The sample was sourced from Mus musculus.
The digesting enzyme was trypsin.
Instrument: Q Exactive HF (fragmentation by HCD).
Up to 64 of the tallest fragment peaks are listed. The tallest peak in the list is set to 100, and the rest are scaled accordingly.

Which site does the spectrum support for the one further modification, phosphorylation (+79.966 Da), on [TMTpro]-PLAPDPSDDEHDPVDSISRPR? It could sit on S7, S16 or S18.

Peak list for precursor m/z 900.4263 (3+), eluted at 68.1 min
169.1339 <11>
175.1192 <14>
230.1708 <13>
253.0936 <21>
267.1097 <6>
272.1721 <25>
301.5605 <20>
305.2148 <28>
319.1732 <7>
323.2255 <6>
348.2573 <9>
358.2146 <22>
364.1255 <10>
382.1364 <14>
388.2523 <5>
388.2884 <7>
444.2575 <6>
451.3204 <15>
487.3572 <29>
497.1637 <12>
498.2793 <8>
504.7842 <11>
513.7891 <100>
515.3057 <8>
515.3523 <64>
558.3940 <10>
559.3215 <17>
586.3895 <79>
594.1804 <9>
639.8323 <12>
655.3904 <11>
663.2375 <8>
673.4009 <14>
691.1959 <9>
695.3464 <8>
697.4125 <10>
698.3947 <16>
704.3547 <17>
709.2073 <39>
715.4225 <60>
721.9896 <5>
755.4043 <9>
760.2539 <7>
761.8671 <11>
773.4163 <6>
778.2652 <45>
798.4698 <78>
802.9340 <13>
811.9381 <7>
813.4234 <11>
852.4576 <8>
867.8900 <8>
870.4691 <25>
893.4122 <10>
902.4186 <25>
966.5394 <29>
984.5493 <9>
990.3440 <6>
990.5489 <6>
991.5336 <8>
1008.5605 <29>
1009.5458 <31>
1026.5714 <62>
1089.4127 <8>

S7 fits y9++ at 513.7891, y6+ at 715.4225 and y9+ at 1026.5714; the alternative, S16, fails to. S7 fits y9++ at 513.7891, y6+ at 715.4225 and y9+ at 1026.5714; the alternative, S18, fails to. site: S7 | peptide: [TMTpro]-PLAPDPS[Phospho]DDEHDPVDSISRPR.

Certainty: very strong
Fragment annotation:
y1+ 175.1192
int HD 253.0936
int EH 267.1097
y2+ 272.1721
tag ion 305.2148
y6++ 358.2146
int DEH-H2O 364.1255
int DEH 382.1364
int SISR 444.2575
a2+ 487.3572
int DDEH 497.1637
y4-NH3+ 498.2793
y9-H2O++ 504.7842
y9++ 513.7891
y4+ 515.3057
b2+ 515.3523
a3+ 558.3940
b3+ 586.3895
y11++ 639.8323
y12-H2O++ 695.3464
y6-H2O+ 697.4125
y6-NH3+ 698.3947
y12++ 704.3547
y6+ 715.4225
y13++ 761.8671
b5+ 798.4698
y7-NH3+ 813.4234
y16-H3PO4++ 902.4186
y9-H2O+ 1008.5605
y9-NH3+ 1009.5458
y9+ 1026.5714